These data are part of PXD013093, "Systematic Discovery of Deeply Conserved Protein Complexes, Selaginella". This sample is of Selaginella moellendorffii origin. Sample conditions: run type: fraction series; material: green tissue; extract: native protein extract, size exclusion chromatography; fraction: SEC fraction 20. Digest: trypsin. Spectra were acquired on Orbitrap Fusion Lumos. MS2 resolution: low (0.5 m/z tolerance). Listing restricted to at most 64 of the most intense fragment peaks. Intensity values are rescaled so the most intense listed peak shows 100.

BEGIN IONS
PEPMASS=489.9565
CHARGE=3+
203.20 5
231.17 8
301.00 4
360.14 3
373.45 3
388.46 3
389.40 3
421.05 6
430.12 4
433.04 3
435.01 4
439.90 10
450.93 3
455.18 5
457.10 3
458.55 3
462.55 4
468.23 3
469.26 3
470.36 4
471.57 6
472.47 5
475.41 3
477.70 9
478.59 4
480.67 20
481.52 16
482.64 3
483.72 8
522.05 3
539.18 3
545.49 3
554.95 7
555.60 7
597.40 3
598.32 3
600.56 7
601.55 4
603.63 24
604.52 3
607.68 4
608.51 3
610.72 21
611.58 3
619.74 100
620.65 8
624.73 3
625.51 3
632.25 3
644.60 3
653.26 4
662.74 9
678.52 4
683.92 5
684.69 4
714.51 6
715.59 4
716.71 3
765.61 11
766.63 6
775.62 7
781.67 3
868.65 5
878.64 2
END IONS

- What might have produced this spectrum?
  TEEGKPLILNVVR (0.99)

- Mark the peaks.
  a2 = 203.20; b2 = 231.17; y3 = 373.45; b5 = 545.49; y5 = 600.56; y11-H2O++ = 610.72; y11++ = 619.74; b8 = 868.65

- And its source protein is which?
  Aspartate aminotransferase (SELMODRAFT_235954, D8T3F8), residues 49 to 61 (not unique: other genes encoding it, 1).

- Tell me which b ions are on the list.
  b2, b5 and b8.

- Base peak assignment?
  At m/z 619.74: y11++, corresponding to the last 11 residues (EGKPLILNVVR), charge 2+.

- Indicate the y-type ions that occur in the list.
  y3, y5 and y11.